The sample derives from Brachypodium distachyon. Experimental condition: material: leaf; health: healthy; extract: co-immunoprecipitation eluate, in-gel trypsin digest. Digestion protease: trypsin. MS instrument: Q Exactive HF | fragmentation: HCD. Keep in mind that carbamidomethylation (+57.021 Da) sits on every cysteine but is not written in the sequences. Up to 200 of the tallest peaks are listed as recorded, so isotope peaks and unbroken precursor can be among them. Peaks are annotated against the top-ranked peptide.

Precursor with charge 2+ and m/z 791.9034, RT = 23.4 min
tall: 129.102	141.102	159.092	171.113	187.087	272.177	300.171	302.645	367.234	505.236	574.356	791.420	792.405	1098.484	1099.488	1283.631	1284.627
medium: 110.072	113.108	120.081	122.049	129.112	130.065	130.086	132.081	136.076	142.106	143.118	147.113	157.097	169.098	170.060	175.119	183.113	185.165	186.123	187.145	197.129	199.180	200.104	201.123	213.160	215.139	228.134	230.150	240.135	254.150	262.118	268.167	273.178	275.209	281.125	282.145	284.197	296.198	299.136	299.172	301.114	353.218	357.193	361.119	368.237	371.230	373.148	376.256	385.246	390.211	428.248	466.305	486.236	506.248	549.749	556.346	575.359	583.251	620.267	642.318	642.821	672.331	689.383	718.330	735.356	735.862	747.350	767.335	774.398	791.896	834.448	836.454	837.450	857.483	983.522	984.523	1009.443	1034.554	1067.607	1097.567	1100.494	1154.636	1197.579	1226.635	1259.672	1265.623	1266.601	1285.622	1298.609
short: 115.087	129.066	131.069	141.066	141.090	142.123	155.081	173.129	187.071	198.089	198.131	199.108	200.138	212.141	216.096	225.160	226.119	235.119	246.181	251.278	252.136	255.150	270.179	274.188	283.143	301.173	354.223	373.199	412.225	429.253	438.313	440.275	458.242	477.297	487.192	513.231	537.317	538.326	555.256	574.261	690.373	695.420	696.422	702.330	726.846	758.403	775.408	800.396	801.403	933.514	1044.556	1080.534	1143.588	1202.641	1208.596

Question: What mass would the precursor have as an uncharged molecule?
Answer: The neutral mass is 1581.792 Da, from (m/z − 1.00728) × 2.

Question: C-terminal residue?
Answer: Lysine, i.e. K.

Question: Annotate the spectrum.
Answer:
147.11,y1
275.21,y2
376.26,y3
574.36,y5
689.38,y6
836.45,y7
983.52,y8
1097.57,y9
1283.63,y11
642.32,y11 2+
735.36,y12 2+
300.17,b2
357.19,b3
486.24,b4
747.35,b6
1009.44,b8
129.10,y1-H2O
130.09,y1-NH3
556.35,y5-H2O
1080.53,y9-NH3
1208.60,y10-H2O
1265.62,y11-H2O
1266.60,y11-NH3
726.85,y12-NH3 2+
583.25,b5-NH3
272.18,a2
458.24,a4
791.90,p 2+
301.11,int GEN
487.19,int WGEN
120.08,imm. F
159.09,imm. W
273.18,a2 13C
301.17,b2 13C
575.36,y5 13C
642.82,y11 2+ 13C
735.86,y12 2+ 13C
984.52,y8 13C
1284.63,y11 13C
1285.62,y11 13C2

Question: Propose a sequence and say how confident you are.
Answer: LWGENFFDPTTKK
How sure: almost certain